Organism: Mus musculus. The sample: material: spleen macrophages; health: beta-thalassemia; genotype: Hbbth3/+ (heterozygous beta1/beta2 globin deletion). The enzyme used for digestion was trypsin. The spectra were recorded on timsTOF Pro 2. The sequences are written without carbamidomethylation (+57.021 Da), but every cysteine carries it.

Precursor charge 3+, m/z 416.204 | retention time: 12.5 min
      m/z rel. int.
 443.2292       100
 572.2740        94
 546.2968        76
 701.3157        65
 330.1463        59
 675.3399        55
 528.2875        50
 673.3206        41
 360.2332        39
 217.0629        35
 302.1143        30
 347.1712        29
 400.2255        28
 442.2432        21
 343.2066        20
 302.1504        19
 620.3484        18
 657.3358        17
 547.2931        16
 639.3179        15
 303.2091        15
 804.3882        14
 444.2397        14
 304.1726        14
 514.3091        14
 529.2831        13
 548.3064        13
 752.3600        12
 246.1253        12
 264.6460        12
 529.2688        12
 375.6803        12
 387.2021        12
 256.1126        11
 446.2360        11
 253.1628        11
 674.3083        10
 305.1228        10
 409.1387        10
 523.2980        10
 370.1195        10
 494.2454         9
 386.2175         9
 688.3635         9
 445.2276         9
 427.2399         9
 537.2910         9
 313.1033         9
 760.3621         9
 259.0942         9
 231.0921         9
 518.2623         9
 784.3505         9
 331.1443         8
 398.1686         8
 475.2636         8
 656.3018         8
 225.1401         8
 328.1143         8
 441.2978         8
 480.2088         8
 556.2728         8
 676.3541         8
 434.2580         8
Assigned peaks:
217.0629	b2
264.6460	y5-18^2
302.1504	a3
303.2091	y2
330.1463	b3
343.2066	y3-17
360.2332	y3
400.2255	y4-17
443.2292	b4
528.2875	y5-18
529.2688	y5-17
546.2968	y5
572.2740	b5
657.3358	y6-18
673.3206	a6
675.3399	y6
701.3157	b6
804.3882	y7
Candidate: M[Oxidation]S[Dehydrated]LIEEEGGKR (good, 85%)
Calculated mass: 1245.6023 Da; Matched intensity: 59%; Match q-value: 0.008; Protein: Glycogen phosphorylase, liver form (Pygl, Q9ET01); Residues: 429-439; Observed mass: 1245.590 Da